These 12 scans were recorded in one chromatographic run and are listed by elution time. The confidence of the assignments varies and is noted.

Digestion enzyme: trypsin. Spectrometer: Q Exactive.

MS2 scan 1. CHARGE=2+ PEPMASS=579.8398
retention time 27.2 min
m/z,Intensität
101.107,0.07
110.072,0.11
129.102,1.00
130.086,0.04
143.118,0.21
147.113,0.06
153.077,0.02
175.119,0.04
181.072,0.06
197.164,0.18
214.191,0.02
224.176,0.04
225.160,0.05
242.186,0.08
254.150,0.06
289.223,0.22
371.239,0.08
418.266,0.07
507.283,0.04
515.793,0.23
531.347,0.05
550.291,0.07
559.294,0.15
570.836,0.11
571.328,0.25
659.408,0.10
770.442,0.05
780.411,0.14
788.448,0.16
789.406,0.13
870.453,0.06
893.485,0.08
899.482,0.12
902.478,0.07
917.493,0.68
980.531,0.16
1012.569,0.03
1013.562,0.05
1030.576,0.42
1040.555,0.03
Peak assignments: no assignments
Matches: unassigned

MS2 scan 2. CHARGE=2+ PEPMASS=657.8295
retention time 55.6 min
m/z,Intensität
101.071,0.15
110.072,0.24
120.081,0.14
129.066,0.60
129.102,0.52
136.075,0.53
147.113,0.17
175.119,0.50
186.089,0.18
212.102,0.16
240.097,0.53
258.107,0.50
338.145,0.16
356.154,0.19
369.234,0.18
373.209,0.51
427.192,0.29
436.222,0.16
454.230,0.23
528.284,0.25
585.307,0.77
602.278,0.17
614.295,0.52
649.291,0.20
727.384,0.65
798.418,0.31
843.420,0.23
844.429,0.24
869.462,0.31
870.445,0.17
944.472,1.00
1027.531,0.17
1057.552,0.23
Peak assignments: y1 (147.113), y3 (373.209), y5 (602.278), y7 (843.420), y8 (944.472), y9 (1057.552), b2 (258.107), y1-H2O (129.102), b2-H2O (240.097), b4-H2O (454.230), imm Q (101.071), y7 13C (844.429)
Matches:
* EQITLQDNPEK, 95%

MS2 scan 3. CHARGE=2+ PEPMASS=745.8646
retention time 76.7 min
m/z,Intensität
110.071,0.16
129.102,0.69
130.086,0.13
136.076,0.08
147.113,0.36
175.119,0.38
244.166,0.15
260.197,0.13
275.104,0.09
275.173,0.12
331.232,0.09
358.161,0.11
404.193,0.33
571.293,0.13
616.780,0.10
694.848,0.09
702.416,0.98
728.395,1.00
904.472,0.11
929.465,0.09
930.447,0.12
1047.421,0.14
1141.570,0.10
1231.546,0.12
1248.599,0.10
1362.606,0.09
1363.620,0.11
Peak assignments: y1 (147.113), y2 (260.197), y3 (331.232), y8 (904.472), y12 (1362.606), b9 (1047.421), b11 (1231.546), y1-H2O (129.102), y1-NH3 (130.086), y12 13C (1363.620)
Matches:
* KDDDLSEEDLALK, 95%

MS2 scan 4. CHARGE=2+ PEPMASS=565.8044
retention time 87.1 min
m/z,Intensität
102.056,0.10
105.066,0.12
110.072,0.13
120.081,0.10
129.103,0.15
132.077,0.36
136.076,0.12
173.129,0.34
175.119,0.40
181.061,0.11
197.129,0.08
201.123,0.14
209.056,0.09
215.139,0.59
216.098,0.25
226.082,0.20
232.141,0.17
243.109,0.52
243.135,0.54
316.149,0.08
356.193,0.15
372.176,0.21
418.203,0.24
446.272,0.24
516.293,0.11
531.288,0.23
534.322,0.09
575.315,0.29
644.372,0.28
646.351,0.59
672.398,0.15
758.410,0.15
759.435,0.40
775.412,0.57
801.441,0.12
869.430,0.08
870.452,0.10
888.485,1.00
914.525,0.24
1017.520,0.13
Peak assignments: y1 (175.119), y2 (232.141), y4 (418.203), y5 (531.288), y6 (644.372), y7 (775.412), b2 (243.109), b3 (356.193), b2-NH3 (226.082), imm E (102.056)
Matches:
* NQIMLIGEGR, 98%

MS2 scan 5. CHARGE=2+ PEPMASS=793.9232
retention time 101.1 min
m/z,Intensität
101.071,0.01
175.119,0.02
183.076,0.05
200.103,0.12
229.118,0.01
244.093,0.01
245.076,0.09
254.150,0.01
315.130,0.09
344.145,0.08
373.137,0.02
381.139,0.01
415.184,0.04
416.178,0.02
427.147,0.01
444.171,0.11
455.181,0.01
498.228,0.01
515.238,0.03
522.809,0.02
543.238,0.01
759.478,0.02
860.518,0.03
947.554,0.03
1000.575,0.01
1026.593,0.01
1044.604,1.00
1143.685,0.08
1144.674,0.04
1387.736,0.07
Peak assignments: y10 (1044.604), y10^2 (522.809), b2 (229.118), b3 (344.145), b5 (543.238), y10-H2O (1026.593), b4-NH3 (455.181), QA internal (200.103), DQ internal (244.093), DQA internal (315.130), imm Q (101.071)
Matches:
* EVDQANGGIESVIKK, 40%

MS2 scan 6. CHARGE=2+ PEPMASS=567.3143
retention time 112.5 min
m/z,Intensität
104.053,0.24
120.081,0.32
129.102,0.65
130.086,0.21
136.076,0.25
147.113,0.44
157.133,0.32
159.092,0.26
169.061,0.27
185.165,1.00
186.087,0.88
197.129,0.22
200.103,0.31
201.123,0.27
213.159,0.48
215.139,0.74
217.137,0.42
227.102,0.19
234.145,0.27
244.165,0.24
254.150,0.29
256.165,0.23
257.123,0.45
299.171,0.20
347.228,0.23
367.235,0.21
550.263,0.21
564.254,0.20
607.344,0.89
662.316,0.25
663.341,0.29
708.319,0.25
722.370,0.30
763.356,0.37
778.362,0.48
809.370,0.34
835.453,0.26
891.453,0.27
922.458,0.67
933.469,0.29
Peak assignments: y1 (147.113), y3 (347.228), y5 (607.344), y6 (722.370), y7 (835.453), b2 (186.087), b3 (299.171), y1-H2O (129.102), y1-NH3 (130.086), b2-NH3 (169.061), imm Y (136.076)
Matches:
* ANLLDPYSIK, 95%

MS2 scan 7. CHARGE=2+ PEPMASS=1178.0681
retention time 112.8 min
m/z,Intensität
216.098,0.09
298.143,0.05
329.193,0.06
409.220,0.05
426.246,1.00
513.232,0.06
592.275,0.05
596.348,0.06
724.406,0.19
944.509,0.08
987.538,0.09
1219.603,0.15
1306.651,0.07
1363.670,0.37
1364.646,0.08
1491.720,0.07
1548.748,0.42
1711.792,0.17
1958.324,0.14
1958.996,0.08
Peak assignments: no assignments
Matches: none found

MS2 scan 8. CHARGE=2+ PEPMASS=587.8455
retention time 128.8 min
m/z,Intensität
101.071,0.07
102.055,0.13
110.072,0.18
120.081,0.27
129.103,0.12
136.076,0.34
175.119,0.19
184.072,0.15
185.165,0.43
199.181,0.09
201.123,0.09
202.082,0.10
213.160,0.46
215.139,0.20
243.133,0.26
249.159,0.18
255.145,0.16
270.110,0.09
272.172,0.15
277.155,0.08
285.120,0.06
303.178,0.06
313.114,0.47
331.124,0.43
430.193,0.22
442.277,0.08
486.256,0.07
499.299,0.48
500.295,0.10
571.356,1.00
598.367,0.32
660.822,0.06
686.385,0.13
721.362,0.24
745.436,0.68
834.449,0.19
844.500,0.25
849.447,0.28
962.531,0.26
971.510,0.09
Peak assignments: no assignments
Matches: unidentified

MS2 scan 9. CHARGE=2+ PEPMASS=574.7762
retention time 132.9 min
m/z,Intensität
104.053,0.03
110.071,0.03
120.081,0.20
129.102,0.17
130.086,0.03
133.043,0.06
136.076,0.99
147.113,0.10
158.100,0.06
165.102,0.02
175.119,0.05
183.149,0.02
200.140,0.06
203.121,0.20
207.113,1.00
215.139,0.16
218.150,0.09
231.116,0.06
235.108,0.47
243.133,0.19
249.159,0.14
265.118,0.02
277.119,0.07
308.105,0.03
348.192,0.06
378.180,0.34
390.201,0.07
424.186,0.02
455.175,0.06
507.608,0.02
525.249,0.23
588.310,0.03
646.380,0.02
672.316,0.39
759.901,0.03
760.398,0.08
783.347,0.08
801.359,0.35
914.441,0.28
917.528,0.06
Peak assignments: no assignments
Matches: not identified

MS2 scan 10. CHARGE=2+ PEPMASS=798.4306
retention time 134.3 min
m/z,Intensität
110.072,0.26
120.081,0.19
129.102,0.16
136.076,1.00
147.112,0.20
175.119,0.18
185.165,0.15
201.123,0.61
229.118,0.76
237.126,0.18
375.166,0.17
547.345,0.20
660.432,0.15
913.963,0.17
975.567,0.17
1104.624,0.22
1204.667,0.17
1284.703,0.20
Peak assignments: y1 (147.112), y5 (547.345), y6 (660.432), y9 (975.567), y11 (1204.667), b2 (229.118), y1-H2O (129.102), a2 (201.123), imm Y (136.076)
Matches:
* VEYTQESVISTVLK, 90%

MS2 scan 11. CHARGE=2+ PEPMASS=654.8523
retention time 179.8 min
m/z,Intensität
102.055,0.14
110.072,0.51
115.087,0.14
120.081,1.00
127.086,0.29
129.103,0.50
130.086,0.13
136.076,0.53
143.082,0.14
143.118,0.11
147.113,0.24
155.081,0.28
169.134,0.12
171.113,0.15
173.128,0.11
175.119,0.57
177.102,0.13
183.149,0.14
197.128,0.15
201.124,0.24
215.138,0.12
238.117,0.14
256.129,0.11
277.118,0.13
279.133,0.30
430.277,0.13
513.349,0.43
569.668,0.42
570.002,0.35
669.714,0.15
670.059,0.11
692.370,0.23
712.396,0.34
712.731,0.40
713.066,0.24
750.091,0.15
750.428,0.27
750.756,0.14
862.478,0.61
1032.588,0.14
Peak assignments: y1 (175.119), y4 (430.277), y6 (692.370), y8 (862.478), y10 (1032.588), b2 (277.118), a1 (102.055), imm F (120.081)
Matches:
* EFAVGIFDALAR, 55%

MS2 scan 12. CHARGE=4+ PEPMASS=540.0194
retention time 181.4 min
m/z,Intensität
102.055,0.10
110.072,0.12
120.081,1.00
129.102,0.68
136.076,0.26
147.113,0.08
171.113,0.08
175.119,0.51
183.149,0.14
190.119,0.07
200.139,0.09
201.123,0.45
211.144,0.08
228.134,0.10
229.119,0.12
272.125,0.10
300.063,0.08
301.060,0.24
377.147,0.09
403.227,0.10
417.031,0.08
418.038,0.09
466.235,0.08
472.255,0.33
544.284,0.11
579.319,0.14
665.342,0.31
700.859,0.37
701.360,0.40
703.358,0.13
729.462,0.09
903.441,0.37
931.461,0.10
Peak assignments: no assignments
Matches: no confident match